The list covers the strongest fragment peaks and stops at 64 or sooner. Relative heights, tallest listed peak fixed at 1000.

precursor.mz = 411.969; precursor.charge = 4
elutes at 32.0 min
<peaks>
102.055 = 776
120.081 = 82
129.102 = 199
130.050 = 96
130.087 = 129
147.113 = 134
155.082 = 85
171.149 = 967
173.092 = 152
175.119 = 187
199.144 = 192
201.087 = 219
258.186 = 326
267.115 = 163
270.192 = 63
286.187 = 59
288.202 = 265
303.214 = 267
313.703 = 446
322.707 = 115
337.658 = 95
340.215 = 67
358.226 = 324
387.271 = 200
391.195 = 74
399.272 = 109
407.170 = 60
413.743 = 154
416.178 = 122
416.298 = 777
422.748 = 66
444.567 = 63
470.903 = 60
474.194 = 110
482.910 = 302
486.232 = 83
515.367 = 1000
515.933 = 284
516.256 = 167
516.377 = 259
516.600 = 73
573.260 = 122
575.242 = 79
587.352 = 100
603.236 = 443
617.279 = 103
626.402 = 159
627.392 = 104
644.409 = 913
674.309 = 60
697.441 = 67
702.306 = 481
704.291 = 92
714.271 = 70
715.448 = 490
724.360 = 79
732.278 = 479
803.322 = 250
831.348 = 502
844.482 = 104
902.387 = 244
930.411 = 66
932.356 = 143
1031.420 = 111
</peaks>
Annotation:
| m/z | ion |
|---|---|
| 102.055 | immonium E |
| 129.102 | y1-H2O |
| 130.087 | y1-NH3 |
| 147.113 | y1 |
| 171.149 | a2 |
| 173.092 | int EA-CO |
| 199.144 | b2 |
| 201.087 | int EA |
| 258.186 | y4²⁺ |
| 270.192 | int IR |
| 286.187 | y2-NH3 |
| 303.214 | y2 |
| 313.703 | y5-H2O²⁺ |
| 322.707 | y5²⁺ |
| 358.226 | y6²⁺ |
| 399.272 | y3-NH3 |
| 413.743 | y7-H2O²⁺ |
| 416.298 | y3 |
| 422.748 | y7²⁺ |
| 444.567 | y11³⁺ |
| 474.194 | int DRDS |
| 482.910 | y12³⁺ |
| 486.232 | int VDRD |
| 515.367 | y4 |
| 515.933 | y13³⁺ |
| 626.402 | y5-H2O |
| 644.409 | y5 |
| 697.441 | y6-H2O |
| 715.448 | y6 |
| 844.482 | y7 |
| 930.411 | b8 |
Candidates:
#1 VVDRDSEEAEVIRK (99%)
Modifications: none
Chemical formula: C68H117N21O26
Calculated mass: 1643.8479 Da
Intensity explained: 62%
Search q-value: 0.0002
Species: Mus musculus
Precursor neutral mass: 1643.847 Da

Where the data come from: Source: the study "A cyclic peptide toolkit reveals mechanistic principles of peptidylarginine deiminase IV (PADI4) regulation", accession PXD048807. Species sampled: Mus musculus. Sample conditions: strain: E14 mouse embryonic stem cells; material: cell lysate; genotype: stable expression of human PADI4; extract: cyclic peptide pull-down. The peptides come from proteins digested with trypsin. Instrument and fragmentation method: Q Exactive, HCD.